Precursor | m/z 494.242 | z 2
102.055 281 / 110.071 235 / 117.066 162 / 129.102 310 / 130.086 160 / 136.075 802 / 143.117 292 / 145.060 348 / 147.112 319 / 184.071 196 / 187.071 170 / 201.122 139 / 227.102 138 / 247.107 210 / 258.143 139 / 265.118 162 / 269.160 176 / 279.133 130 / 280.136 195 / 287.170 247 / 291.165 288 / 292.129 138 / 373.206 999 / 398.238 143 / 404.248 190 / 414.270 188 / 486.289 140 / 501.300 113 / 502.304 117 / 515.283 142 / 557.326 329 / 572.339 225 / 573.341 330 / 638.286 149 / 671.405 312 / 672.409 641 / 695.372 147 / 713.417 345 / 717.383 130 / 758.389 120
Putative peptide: EYYQISGK
P(correct): 98%
Alternative assignments: none close
Chemical formula: C45H66N10O15
Explained intensity: 29%
Bond coverage: 4 of 7
Neutral mass: 986.469 Da
Stretches of unproven order: E1-Y2, Y3-Q4, S6-G7
What each peak is: a1 at 102.06; y1-H2O at 129.10; y1-NH3 at 130.09; Y immonium at 136.08; y1 at 147.11; y5-NH3²⁺ at 258.14; a2 at 265.12; y3 at 291.17; y4 at 404.25; y5-NH3 at 515.28; y6 at 695.37

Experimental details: Enzymatic digestion was performed using trypsin. Precursors were fragmented using HCD.